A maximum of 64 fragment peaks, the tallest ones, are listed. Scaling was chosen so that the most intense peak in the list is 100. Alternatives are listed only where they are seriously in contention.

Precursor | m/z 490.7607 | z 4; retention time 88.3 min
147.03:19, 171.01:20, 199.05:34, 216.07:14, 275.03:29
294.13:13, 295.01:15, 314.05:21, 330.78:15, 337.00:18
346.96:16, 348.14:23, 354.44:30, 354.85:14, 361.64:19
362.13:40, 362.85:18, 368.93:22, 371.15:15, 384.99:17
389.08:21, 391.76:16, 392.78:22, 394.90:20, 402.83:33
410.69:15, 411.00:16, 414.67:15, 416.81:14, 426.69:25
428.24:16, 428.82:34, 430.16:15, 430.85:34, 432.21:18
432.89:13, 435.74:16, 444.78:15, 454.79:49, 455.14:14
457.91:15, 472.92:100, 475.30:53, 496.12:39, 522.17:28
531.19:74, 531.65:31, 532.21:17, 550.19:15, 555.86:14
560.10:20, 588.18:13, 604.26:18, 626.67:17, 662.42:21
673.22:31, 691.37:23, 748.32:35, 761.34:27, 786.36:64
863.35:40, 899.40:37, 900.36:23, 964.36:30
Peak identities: 147.03 y1 +K; 275.03 y2 +K; 362.13 y3 +S; 475.30 y4 +L; 604.26 y5 +E; 691.37 y6 +S; 748.32 y7 +G; 863.35 y8 +D; 432.21 y8²⁺; 964.36 y9 +T; 531.19 y10²⁺ +P; 354.44 y10³⁺; 588.18 y11²⁺ +L; 430.16 y12³⁺ +L; 295.01 b2 +M[+15.9949]F; 560.10 b4 +QH; 673.22 b5 +I; 786.36 b6 +L; 899.40 b7 +L; 900.36 b7 iso1
Call: M[+15.9949]FQHILLPTDGSELSKK
Confidence: very strong, 99%
Mods: oxidation on M1
Molecular formula: C87H142N22O27S
Share of listed intensity explained: 39%
Bond coverage: 14 of 16
From protein: Universal stress protein (H16_A2220, Q0K9K4)
Protein positions: 1-17
Precursor neutral mass: 1959.014 Da
Order not fixed by the main ion series: M1-F2, Q3-H4

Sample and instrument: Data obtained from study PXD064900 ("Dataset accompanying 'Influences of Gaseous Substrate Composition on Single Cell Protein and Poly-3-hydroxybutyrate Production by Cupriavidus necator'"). The sample derives from Cupriavidus necator H16. Sample details: strain: H16 (ATCC 17699); material: cell pellet; medium: defined minimal medium DSM 55 modified. Protease: trypsin. The data come from Orbitrap Fusion Lumos. MS2 resolution: low (0.5 m/z tolerance).